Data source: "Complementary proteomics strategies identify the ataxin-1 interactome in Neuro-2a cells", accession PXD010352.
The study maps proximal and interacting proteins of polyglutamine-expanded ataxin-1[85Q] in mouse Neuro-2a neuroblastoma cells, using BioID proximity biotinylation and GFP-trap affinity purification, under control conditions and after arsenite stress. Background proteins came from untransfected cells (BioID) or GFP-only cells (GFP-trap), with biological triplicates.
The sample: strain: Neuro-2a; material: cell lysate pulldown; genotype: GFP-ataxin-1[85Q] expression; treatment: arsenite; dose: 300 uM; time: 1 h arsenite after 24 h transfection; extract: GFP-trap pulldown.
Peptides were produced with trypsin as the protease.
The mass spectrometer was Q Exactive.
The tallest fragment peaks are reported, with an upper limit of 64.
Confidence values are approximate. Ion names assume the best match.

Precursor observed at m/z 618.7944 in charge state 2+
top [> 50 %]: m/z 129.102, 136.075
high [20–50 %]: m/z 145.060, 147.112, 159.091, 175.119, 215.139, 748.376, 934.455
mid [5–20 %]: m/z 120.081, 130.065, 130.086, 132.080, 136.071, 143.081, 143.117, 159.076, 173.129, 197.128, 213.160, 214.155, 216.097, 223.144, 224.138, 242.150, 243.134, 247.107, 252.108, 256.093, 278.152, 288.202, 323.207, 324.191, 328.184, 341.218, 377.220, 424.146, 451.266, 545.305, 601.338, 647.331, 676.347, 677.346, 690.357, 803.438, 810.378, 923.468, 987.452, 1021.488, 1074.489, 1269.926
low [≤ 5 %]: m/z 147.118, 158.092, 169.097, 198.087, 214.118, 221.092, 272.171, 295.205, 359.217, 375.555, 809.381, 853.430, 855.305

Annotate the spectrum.
175.12 y1 +R, 288.20 y2 +L, 647.33 y5 +CQQ, 748.38 y6 +T, 934.46 y7 +W, 1021.49 y8 +S, 145.06 b2 +SG, 216.10 b3 +A, 158.09 y1-NH3, 198.09 b3-H2O, 159.09 Imm-W

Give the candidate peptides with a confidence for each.
SGASWTCQQLR - high, 99%

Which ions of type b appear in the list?
b2 and b3.

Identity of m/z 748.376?
The ion observed at m/z 748.376 is y6. It represents the last 6 residues (TCQQLR), charge 1+.

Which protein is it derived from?
Large ribosomal subunit protein uL29m (Mrpl47, Q8K2Y7), residues 83 to 93.

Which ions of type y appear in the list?
y1, y2, y5, y6, y7 and y8.